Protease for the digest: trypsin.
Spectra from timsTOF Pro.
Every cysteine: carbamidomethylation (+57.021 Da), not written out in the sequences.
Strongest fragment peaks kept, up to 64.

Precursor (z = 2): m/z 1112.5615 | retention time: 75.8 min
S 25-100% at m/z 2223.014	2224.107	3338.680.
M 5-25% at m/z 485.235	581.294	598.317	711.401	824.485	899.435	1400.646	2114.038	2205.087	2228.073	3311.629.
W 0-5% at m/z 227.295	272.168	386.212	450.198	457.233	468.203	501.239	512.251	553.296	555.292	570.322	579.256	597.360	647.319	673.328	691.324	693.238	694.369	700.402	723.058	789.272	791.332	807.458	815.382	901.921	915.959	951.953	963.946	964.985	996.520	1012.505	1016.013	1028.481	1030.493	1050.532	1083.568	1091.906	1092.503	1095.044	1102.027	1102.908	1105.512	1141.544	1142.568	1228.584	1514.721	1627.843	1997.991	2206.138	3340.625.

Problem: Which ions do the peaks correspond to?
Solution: y2 +PR = 272.17, y3 +N = 386.21, y4 +D = 501.24, y8 = 899.44, y9 +E = 1028.48, y10 +L = 1141.54, y11 +S = 1228.58, y13 +GD = 1400.65, b5 = 485.24, b6 +I = 598.32, b7 +L = 711.40, b8 +I = 824.49, b10 +GD = 996.52, b11 +S = 1083.57, b5-17 = 468.20, b6-17 = 581.29, b7-17 = 694.37, b8-17 = 807.46, a6 = 570.32, precursor = 2224.11

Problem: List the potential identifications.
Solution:
- LNGAEILIGDSLENNGIDNPR [99%]

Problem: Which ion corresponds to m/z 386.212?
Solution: m/z 386.212: y3, the last 3 residues (NPR), charge 1+.